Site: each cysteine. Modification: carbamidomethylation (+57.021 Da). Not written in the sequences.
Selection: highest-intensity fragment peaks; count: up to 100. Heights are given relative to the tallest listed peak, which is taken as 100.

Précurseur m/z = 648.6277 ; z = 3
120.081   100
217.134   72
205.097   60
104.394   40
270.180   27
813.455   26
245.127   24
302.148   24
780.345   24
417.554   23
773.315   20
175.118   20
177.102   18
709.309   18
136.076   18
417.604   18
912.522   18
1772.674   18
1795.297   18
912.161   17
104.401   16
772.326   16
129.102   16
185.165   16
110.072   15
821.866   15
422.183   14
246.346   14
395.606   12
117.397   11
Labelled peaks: 120.08 is Imm-F, 205.10 is b2, 302.15 is PFG internal, 780.35 is y7-CH4SO, 773.32 is y6, 175.12 is y1, 177.10 is a2, 709.31 is y6-CH4SO, 772.33 is y14 2+, 110.07 is Imm-H, 422.18 is y3
Candidates, best first:
#1 FGVPFGFGGPHAGFM[Oxidation]SCR	0.90
Modifications: oxidation on M15
Molecular formula: C89H122N24O22S2
Precursor error: +0.3 ppm
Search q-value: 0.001
Taxon: Bordetella bronchiseptica

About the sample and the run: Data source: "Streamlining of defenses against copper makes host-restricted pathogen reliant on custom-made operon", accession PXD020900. Sample species: Bordetella bronchiseptica. Sample details: material: cells; medium: Stainer-Scholte medium. Enzymatic digestion was performed using trypsin. Instrument = Q Exactive.